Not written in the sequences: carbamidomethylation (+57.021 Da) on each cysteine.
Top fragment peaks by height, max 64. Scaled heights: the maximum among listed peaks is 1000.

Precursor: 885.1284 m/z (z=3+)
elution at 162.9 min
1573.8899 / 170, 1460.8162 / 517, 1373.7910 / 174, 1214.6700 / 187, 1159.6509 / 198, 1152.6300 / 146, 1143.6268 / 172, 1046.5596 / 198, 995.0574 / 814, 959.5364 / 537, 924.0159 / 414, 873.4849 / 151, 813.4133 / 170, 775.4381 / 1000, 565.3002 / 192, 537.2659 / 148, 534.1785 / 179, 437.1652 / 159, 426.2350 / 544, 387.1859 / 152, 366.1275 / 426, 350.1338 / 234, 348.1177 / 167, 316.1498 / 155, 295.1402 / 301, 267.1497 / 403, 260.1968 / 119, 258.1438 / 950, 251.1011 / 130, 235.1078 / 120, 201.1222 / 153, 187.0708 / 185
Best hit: DAYSDLAATTALSTIIRDPLSMSLK (0.99)
Molecular formula: C115H193N29O40S
Theoretical neutral mass: 2652.3680 Da
Precursor mass error: -1.8 ppm
Backbone bonds with an ion: 15 of 24
Protein match: Exported protein 2 (PBANKA_1334300, A0A509AQ65)
Protein positions: 26-50
Protein's organism: Plasmodium berghei
Observed mass: 2652.363 Da
Order not fixed by the main ion series: D1-A2, D5-L6, T10-A11, T14-I15, R17-D18, P19-L20, S21-S23, L24-K25
Peak assignments:
m/z 187.0708: b2
m/z 201.1222: internal LS
m/z 235.1078: internal AY
m/z 251.1011: internal YS
m/z 260.1968: y2
m/z 316.1498: internal SDL
m/z 348.1177: internal YSD-H2O
m/z 350.1338: b3
m/z 366.1275: internal YSD
m/z 387.1859: internal SDLA
m/z 437.1652: b4
m/z 534.1785: b5-H2O
m/z 565.3002: y5
m/z 775.4381: y7
m/z 873.4849: y16²⁺
m/z 924.0159: y17²⁺
m/z 959.5364: y18²⁺
m/z 995.0574: y19²⁺
m/z 1046.5596: y9
m/z 1143.6268: y22-H2O²⁺
m/z 1152.6300: y22²⁺
m/z 1159.6509: y10
m/z 1373.7910: y12
m/z 1460.8162: y13
m/z 1573.8899: y14

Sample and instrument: The protease used was trypsin. Instrument used: Q Exactive Plus.